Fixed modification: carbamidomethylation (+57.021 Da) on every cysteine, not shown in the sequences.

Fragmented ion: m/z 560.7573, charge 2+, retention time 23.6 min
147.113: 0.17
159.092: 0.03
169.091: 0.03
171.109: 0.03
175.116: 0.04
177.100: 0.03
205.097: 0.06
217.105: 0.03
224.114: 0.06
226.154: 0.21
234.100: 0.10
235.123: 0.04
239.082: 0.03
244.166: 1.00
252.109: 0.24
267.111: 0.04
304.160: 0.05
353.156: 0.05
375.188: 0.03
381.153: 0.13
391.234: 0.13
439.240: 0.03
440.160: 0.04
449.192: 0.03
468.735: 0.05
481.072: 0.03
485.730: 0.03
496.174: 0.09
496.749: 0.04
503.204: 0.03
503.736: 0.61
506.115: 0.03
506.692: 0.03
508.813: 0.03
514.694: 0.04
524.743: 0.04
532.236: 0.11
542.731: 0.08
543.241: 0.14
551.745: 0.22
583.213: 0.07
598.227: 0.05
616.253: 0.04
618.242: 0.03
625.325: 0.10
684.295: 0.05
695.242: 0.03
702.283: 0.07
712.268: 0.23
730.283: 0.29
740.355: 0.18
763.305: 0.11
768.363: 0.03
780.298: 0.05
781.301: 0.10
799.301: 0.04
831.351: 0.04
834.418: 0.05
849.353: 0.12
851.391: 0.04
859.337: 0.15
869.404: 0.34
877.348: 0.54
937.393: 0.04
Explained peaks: y1 at 147.11, a3 at 224.11, y2-H2O at 226.15, b3-H2O at 234.10, y2 at 244.17, b3 at 252.11, internal HE at 267.11, y5-H2O++ at 304.16, a4 at 353.16, b4 at 381.15, y3 at 391.23, b5 at 496.17, y8++ at 503.74, prec-H2O++ at 551.75, b6 at 583.21, y5 at 625.33, a7 at 702.28, b7-H2O at 712.27, b7 at 730.28, y6 at 740.36, a8 at 849.35, y7-H2O at 851.39, b8-H2O at 859.34, y7 at 869.40, b8 at 877.35
Putative IDs:
  GGHEDSFFPK | almost certain, 99%
Calculated mass: 1119.4985 Da
Precursor mass error: +1.4 ppm
Share of listed intensity explained: 75%
Cleavages seen: 8 of 9
Protein match: HTH La-type RNA-binding domain-containing protein (TGME49_268950, S8G965)
Location: 57-66
Organism: Toxoplasma gondii
Precursor neutral mass: 1119.500 Da
Order taken from the database: none

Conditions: Species: Toxoplasma gondii ME49. Recorded for this sample: extract: streptavidin enrichment of biotinylated proteins, in-gel tryptic digest. The protease used was trypsin.